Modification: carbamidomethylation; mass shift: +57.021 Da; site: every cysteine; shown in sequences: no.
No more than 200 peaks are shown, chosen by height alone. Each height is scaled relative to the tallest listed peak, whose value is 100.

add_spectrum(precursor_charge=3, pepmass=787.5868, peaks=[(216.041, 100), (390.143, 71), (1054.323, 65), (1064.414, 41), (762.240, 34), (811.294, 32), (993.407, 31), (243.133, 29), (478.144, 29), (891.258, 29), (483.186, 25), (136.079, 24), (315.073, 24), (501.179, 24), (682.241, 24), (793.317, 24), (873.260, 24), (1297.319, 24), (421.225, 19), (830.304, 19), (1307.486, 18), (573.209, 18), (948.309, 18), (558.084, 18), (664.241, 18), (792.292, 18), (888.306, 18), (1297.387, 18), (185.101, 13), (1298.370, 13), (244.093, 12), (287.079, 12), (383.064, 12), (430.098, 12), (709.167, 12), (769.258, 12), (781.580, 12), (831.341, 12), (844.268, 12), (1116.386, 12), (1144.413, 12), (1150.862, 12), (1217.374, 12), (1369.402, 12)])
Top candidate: ASNKY(ph)GEY(ph)AYY(ph)EYEY(ph)K [very low] or AS(ph)NKYGEY(ph)AYY(ph)EYEY(ph)K [very low] or ASNKY(ph)GEYAY(ph)Y(ph)EYEY(ph)K [very low] or ASNKY(ph)GEY(ph)AYYEY(ph)EY(ph)K [very low]
Localization is not certain.
Ion assignments for the leading candidate: 216.041 Y(ph) immonium; 390.143 y2; 430.098 int. Y(ph)GE; 501.179 y3-H2O; 573.209 int. SNKY(ph); 664.241 y4-H2O; 682.241 y4; 781.580 prec-H2O^3; 811.294 y5; 830.304 b7; 1054.323 y6; 1217.374 y7

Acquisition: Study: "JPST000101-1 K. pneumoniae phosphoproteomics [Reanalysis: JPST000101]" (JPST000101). The sample was obtained from Klebsiella pneumoniae. Sample details: extract: phosphopeptide enrichment. The protein sample was treated with trypsin for digestion. Instrument for these spectra: TripleTOF 5600.